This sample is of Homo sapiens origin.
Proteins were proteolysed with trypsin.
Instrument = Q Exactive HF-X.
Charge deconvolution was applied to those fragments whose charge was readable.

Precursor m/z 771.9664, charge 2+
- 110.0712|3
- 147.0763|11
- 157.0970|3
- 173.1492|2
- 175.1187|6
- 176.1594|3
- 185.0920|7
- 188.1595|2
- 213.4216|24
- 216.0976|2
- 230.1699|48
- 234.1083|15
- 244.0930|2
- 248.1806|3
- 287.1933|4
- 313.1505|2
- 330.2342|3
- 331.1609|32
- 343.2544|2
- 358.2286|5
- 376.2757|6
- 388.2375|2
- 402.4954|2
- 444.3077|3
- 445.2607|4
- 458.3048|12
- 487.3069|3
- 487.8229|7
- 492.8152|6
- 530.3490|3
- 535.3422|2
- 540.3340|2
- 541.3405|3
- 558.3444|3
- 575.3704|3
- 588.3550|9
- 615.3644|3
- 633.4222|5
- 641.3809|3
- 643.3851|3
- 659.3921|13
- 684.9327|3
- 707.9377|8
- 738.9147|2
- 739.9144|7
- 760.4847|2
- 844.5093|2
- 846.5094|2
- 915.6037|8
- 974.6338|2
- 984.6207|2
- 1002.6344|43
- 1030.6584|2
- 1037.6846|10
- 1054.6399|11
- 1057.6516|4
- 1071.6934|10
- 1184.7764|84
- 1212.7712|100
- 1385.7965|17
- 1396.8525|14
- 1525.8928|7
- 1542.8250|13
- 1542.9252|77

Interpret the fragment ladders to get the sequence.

The precursor at m/z 771.9664 with charge 2+ has a neutral mass of 1541.918 Da.

Here is the y series, read from the C-terminus and starting from water plus a proton (19.018):
y1 147.0763: +128.0585 = Q
y2 234.1083: +87.0320 = S
y3 331.1609: +97.0526 = P
Gap between the last y ion and the whole peptide (MH+): 1211.76 = a gap of unknown composition

Reading the b ions from the N-terminus, with a proton (1.007) as the start:
b1 287.1933: +286.1860 = G with the terminal +229.16
b2 358.2286: +71.0353 = A
b3 445.2607: +87.0321 = S
b4 558.3444: +113.0837 = L/I
b5 915.6037: +357.2593 = K(+229.16)
b6 1002.6344: +87.0307 = S
b8 1212.7712: +210.1368 = possibly L/I + P (order not shown)
b10 1396.8525: +184.0813 = possibly P + S (order not shown)
End of the b ladder to MH+ - H2O: 128.06 = Q

Putting the steps together: (tmt)-GASLK(tmt)S[210.1368]PSQ. This is not a full sequence. Leu and Ile weigh the same, so both are written L.

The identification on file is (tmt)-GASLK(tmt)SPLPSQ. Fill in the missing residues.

Gap 210.1368 -> PL (210.137)
Calculated mass 1541.918 Da; observed 1541.918 Da.

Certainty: 99%
Ion assignments: 147.0763 = y1+ | 216.0976 = y2-H2O+ | 230.1699 = intact tag | 234.1083 = y2+ | 287.1933 = b1+ | 313.1505 = y3-H2O+ | 330.2342 = a2+ | 331.1609 = y3+ | 358.2286 = b2+ | 445.2607 = b3+ | 458.3048 = b5++ | 492.8152 = b6-H2O++ | 530.3490 = a4+ | 540.3340 = b4-H2O+ | 541.3405 = b7-H2O++ | 558.3444 = b4+ | 915.6037 = b5+ | 974.6338 = a6+ | 984.6207 = b6-H2O+ | 1002.6344 = b6+ | 1184.7764 = a8+ | 1212.7712 = b8+ | 1396.8525 = b10+ | 1542.9252 = parent+